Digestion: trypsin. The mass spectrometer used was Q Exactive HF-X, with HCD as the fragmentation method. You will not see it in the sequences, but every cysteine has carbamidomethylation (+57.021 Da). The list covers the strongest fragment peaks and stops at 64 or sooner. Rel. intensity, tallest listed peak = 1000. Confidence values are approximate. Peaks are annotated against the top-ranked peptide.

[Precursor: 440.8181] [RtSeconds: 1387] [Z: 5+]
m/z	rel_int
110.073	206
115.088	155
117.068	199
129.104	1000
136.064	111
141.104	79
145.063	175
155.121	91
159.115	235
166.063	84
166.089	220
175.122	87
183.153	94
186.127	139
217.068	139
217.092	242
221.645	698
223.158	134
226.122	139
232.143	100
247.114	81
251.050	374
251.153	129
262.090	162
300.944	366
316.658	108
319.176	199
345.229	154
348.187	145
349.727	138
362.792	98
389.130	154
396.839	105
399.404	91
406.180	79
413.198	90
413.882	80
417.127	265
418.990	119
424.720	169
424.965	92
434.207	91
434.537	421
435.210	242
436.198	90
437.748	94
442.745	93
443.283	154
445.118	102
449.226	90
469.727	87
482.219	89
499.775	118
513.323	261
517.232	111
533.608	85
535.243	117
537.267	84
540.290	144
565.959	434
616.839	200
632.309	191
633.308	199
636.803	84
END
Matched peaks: 175.12: y1 +R, 232.14: y2 +G, 345.23: y3 +I, 221.65: y4++ +P, 513.32: y5 +A, 349.73: y7++ +GK, 499.78: y11++, 616.84: y13++ +PH, 533.61: y16+++ +NDH, 565.96: y17+++ +P, 145.06: b2 +GS, 226.12: b3-H2O, 117.07: a2, 110.07: immonium H
Best candidate: GSVM(+15.99)NPNDHPHGGGEGKAPIGR - 99%
Modifications: oxidation on M4 | Molecular formula: C90H142N32O31S | Explained intensity: 27% | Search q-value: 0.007 | Precursor neutral mass: 2199.054 Da